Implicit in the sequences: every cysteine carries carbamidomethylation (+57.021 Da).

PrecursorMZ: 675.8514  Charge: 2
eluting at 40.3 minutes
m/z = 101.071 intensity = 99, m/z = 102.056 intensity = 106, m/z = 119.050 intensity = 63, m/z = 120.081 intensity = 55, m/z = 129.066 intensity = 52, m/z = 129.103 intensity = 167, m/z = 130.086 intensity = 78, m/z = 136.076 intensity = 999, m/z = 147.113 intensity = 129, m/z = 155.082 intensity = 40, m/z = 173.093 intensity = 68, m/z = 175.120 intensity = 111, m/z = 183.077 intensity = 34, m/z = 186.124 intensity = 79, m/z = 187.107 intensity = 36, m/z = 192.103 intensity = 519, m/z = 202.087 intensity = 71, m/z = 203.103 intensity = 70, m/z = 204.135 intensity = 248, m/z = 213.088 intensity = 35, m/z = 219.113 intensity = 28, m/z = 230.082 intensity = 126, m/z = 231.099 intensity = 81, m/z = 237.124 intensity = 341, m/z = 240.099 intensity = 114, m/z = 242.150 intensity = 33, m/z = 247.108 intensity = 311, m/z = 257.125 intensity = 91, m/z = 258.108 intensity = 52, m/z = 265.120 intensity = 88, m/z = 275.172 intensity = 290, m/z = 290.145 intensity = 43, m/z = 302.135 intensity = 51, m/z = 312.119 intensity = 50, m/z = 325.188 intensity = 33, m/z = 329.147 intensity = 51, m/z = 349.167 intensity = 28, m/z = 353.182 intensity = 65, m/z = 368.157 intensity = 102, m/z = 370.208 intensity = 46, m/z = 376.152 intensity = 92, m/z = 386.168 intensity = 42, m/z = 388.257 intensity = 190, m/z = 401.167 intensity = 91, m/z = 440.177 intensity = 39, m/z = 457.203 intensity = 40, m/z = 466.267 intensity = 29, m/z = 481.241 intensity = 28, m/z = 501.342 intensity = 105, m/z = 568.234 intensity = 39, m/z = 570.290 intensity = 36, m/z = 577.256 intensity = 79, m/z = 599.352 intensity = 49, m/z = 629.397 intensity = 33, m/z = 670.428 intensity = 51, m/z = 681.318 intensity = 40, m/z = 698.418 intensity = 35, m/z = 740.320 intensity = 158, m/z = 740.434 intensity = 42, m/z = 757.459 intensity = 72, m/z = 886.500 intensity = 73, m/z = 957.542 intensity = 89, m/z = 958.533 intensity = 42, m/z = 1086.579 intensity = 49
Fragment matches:
* 101.071 = immonium Q
* 102.056 = immonium E
* 129.066 = int AG
* 129.103 = y1-H2O
* 130.086 = y1-NH3
* 136.076 = immonium Y
* 147.113 = y1
* 186.124 = y2-H2O
* 187.107 = y2-NH3
* 203.103 = int TE-CO
* 204.135 = y2
* 213.088 = int TE-H2O
* 231.099 = int TE
* 237.124 = a2
* 240.099 = int EQ-H2O
* 242.150 = int QL
* 247.108 = b2-H2O
* 257.125 = int QQ
* 258.108 = int EQ
* 265.120 = b2
* 275.172 = y3
* 302.135 = int TEA
* 329.147 = int AEQ
* 368.157 = int EQQ-H2O
* 370.208 = int QQL
* 376.152 = b3-H2O
* 386.168 = int EQQ
* 388.257 = y4
* 457.203 = int AEQQ
* 501.342 = y5
* 629.397 = y6
* 740.434 = y7-NH3
* 757.459 = y7
* 886.500 = y8
* 957.542 = y9
* 1086.579 = y10
Sequence: YTEAEQQLLAGK, 0.99
Chemical formula: C59H95N15O21 | Protein: Tetratricopeptide repeat protein (HMPREF9195_01051, A0AA87NSB0) | Measured neutral mass: 1349.688 Da | Residues the ladder does not order: Y1-T2

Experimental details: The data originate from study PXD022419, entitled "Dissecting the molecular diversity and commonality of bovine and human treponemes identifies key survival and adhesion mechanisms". Recorded for this sample: organism: Treponema sp. T19; material: cell pellet. The digesting enzyme was trypsin. MS used: Q Exactive.